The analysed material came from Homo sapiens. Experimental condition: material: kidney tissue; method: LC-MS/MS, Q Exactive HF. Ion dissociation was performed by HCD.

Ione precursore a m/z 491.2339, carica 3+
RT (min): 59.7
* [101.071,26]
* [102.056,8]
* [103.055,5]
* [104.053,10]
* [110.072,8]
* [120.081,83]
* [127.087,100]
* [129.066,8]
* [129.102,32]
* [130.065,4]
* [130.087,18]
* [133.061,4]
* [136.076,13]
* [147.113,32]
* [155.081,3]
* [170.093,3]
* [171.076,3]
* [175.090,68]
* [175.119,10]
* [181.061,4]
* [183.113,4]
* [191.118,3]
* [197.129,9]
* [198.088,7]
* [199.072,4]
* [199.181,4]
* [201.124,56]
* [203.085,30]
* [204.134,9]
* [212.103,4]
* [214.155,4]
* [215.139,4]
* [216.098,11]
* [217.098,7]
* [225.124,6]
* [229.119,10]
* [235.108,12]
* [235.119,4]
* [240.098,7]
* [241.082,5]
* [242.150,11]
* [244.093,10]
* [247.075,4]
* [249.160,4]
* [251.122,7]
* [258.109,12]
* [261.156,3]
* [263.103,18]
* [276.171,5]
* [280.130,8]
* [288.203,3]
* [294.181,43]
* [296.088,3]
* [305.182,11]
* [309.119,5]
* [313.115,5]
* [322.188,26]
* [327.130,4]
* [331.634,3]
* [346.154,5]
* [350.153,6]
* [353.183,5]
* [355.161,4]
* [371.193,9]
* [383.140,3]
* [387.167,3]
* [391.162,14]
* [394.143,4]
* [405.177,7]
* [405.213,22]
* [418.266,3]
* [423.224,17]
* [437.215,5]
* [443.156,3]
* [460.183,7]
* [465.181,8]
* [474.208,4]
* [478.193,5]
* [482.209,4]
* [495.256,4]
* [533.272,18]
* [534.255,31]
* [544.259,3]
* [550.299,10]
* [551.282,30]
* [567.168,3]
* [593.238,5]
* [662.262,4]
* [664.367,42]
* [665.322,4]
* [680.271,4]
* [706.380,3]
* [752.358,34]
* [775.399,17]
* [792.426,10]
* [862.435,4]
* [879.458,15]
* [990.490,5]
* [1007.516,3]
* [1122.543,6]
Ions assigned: immonium F = 120.08; a2 = 175.09; y2 = 294.18; y5 = 664.37; y1-H2O = 129.10; y1 = 147.11; y4-NH3 = 534.26; b2 = 203.09; y4 = 551.28; immonium Q = 101.07; y3-H2O = 405.21; y4-H2O = 533.27; int FD = 263.10; y1-NH3 = 130.09; y3 = 423.22; y6-NH3 = 775.40; y7 = 879.46; int FDQ = 391.16; int FD-CO = 235.11; int QE = 258.11; int QI = 242.15; int QS = 216.10; immonium M = 104.05; int DQ = 244.09; y6 = 792.43; int IQE = 371.19; immonium E = 102.06; b4 = 465.18; int QEF = 405.18; int QS-H2O = 198.09; int QE-H2O = 240.10; b3 = 350.15; y9 = 1122.54; int IQE-H2O = 353.18; y8-NH3 = 990.49; b5 = 593.24; y2-H2O = 276.17; int FDQS = 478.19; int MFD = 394.14; y8-H2O²⁺ = 495.26; int QI-CO = 214.16; b6 = 680.27; y7-NH3 = 862.44; b6-H2O = 662.26; y8 = 1007.52; int QEF-H2O = 387.17
Peptide: AMFDQSQIQEFK
Probability: 99%
Runners-up: none found
Precursor mass error: -1.0 ppm; Intensity explained: 61%; Bonds covered: 10 of 11; Measured neutral mass: 1470.680 Da